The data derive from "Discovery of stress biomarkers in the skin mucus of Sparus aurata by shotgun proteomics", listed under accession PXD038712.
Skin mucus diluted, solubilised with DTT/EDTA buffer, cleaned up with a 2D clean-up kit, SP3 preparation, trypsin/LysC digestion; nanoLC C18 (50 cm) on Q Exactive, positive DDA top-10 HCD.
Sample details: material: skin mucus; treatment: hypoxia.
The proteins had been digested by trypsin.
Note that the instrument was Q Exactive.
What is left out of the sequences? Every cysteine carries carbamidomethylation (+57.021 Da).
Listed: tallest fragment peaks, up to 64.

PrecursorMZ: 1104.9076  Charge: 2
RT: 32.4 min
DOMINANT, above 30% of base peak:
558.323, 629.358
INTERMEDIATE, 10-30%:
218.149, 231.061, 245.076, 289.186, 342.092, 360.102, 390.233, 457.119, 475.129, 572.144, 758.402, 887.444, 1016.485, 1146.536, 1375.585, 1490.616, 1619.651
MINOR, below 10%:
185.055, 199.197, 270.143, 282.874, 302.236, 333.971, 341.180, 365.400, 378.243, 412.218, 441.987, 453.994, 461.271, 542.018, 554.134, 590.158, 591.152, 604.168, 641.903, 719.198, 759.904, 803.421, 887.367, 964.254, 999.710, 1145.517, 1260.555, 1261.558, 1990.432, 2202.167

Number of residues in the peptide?
Its length is 20 residues.

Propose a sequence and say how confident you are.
{"DDEDDEDDDEEEEAPATAAK": 0.99}

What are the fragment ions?
218.149: y2
289.186: y3
390.233: y4
461.271: y5
558.323: y6
629.358: y7
758.402: y8
887.444: y9
1016.485: y10
1260.555: y12
1375.585: y13
1490.616: y14
1619.651: y15
231.061: b2
360.102: b3
475.129: b4
590.158: b5
719.198: b6
342.092: b3-H2O
457.119: b4-H2O
572.144: b5-H2O
245.076: internal-DE
270.143: internal-PAT
341.180: internal-APAT
412.218: internal-PATAA
1261.558: y12 iso1

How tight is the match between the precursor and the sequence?
Calculated m/z: 1104.9066; error: +0.9 ppm.

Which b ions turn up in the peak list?
b2, b3, b4, b5 and b6.